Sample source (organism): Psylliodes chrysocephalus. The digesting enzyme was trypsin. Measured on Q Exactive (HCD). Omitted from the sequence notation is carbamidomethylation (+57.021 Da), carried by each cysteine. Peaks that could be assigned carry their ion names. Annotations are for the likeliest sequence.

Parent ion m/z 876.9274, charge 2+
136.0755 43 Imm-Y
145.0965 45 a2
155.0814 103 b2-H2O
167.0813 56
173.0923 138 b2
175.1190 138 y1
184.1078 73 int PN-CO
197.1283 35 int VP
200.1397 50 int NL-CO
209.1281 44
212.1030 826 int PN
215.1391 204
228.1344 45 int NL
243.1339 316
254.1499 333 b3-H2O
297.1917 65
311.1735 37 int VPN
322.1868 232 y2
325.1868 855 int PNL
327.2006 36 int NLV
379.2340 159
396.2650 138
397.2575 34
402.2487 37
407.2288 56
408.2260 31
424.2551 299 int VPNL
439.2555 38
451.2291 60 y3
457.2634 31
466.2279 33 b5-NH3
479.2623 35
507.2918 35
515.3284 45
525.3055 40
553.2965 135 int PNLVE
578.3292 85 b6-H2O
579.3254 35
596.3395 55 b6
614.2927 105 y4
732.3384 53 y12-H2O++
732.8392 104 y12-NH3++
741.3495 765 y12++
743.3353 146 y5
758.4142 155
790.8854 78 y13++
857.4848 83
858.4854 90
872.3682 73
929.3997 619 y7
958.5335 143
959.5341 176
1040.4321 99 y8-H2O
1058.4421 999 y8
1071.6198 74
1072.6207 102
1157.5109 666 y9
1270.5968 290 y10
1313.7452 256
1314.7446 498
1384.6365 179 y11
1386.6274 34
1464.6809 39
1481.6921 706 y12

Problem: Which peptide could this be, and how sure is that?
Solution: ATVPNLVEGEEYEFR - 99%